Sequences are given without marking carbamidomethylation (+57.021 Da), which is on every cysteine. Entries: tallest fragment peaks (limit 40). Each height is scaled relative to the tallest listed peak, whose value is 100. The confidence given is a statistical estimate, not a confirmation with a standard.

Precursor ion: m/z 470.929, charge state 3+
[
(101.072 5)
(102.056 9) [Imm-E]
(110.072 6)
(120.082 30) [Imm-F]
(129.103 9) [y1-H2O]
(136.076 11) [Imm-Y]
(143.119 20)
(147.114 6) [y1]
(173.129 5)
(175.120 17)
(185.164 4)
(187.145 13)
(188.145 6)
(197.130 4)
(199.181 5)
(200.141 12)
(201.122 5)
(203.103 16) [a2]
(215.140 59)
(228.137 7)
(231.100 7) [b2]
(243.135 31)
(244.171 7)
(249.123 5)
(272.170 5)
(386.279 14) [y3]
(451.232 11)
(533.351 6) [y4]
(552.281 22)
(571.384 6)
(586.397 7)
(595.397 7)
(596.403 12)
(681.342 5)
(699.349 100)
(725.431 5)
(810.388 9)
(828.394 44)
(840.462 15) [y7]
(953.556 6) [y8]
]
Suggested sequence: TENLLGSYFPK(me)K
Conf.: 0.70

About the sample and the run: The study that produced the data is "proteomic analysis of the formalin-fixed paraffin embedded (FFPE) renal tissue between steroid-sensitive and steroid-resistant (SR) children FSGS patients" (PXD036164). organism=Homo sapiens. The sample: material: kidney biopsy, formalin-fixed paraffin-embedded; clinical group: focal segmental glomerulosclerosis (children). The proteins underwent trypsin digestion. Fragmentation by HCD; spectra measured on Q Exactive HF.